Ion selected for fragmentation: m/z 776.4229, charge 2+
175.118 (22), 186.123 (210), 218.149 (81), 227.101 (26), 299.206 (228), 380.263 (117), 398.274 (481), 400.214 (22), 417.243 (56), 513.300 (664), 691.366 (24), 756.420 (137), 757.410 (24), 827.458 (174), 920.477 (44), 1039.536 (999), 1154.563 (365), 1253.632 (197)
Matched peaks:
| m/z | ion |
|---|---|
| 186.123 | internal-GK |
| 218.149 | y2 |
| 227.101 | internal-PE |
| 299.206 | b3 |
| 380.263 | b4-H2O |
| 398.274 | b4 |
| 400.214 | y4-H2O |
| 513.300 | b5 |
| 691.366 | y13++ |
| 757.410 | y7 |
| 1039.536 | y10 |
| 1154.563 | y11 |
| 1253.632 | y12 |
Call: LGKVDPNAPEIAEAK
Posterior probability: 90%
Chemical formula: C68H114N18O23; Calculated mass: 1550.8304 Da; Matched intensity: 89%; Bond coverage: 6 of 14; Observed mass: 1550.831 Da

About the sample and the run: Recorded for this sample: organism: Homo sapiens; material: dental calculus (archaeological); extract: SP3 protein extraction, trypsin digest. The peptides result from digestion with trypsin. The measurements were made on Q Exactive.